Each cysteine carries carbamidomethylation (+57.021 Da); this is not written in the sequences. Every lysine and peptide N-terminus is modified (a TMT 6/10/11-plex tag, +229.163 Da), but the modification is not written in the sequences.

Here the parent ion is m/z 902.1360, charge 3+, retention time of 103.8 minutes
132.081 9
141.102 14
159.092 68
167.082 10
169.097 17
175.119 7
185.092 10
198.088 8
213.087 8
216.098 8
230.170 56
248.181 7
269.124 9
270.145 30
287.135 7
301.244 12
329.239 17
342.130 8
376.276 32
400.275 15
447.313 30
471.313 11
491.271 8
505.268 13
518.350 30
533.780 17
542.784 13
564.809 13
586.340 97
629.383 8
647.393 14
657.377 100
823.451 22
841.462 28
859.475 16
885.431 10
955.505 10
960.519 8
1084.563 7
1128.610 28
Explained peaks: 376.276: y(1) | 447.313: y(2) | 518.350: y(3) | 647.393: y(4) | 329.239: b(1) | 400.275: b(2) | 471.313: b(3) | 586.340: b(4) | 657.377: b(5) | 841.462: b(7) | 1084.563: b(9) | 629.383: y(4)-H2O | 859.475: y(6)-H2O | 960.519: y(7)-CH4SO | 1128.610: y(9)-CH4SO | 823.451: b(7)-H2O | 301.244: a(1) | 141.102: int. AP-CO | 167.082: int. PS-H2O | 169.097: int. AP | 185.092: int. PS | 198.088: int. GAS-H2O | 216.098: int. GAS | 287.135: int. GASA | 159.092: immonium W | 230.170: tag ion
Peptide matches:
#1 VAADAPSWGASAGAAPAM(+15.99)TEEAAK | 90%
PTMs: oxidation on M18
Calculated mass: 2703.3580 Da
Mass error: +10.4 ppm
Matched intensity: 81%
Cleavages seen: 11 of 23
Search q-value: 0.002
From protein: Uncharacterized protein (EHUX00137_LOCUS36643, A0A7S3WVM5)
Location: 90-113
Taxon: Emiliania huxleyi

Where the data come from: Species of origin: Emiliania huxleyi. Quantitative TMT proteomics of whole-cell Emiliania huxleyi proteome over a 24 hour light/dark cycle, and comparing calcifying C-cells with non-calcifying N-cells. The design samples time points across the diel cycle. Enzymatic digestion was performed using trypsin. Run on Q Exactive HF, fragmented with HCD.